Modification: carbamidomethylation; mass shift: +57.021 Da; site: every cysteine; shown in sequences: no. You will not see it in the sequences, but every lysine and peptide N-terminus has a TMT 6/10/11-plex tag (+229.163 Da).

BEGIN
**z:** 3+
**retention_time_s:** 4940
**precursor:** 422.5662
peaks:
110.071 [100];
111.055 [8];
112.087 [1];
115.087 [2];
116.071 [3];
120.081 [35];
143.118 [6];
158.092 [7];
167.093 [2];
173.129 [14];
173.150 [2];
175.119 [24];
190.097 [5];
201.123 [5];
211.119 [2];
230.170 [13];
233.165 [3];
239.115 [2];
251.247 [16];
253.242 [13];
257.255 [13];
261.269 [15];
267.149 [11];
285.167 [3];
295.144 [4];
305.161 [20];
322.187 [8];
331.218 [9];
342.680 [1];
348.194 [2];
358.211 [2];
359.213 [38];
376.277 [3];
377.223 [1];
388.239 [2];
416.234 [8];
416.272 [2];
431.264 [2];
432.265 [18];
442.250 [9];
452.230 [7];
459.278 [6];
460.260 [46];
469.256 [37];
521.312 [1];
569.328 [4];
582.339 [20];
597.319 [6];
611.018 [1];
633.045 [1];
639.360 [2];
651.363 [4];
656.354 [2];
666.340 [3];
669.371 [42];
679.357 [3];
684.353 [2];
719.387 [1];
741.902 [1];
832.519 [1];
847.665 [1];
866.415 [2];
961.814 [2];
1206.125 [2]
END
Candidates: {"ETHSIFFR": 0.99}
Bonds covered: 7 of 7
Annotated peaks:
H immonium: 110.071
b2: 460.260
y5: 669.371
b1: 359.213
y3: 469.256
F immonium: 120.081
y1: 175.119
y4: 582.339
y2-NH3: 305.161
a2: 432.265
int. SI-CO: 173.129
whole tag: 230.170
int. FF-CO: 267.149
b2-H2O: 442.250
a1: 331.218
y2: 322.187
y1-NH3: 158.092
y3-NH3: 452.230
b3: 597.319
int. SI: 201.123
a3: 569.328
int. FF: 295.144
y5-H2O: 651.363
b4-H2O: 666.340
b4: 684.353
int. SIF: 348.194
int. TH-CO: 211.119
int. TH: 239.115
a4: 656.354
R-NH3 immonium: 112.087
b4++: 342.680

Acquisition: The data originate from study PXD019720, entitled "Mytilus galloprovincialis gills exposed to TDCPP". Origin (species): Mytilus galloprovincialis. Recorded for this sample: run type: fraction series; material: gills; mixed conditions: control, solvent control (acetone) and TDCPP 10 µg/L at 7 and 28 days; extract: high pH reversed-phase peptide fraction; fraction: fraction 5. Digestion was done with trypsin. Source instrument: LTQ Orbitrap Elite.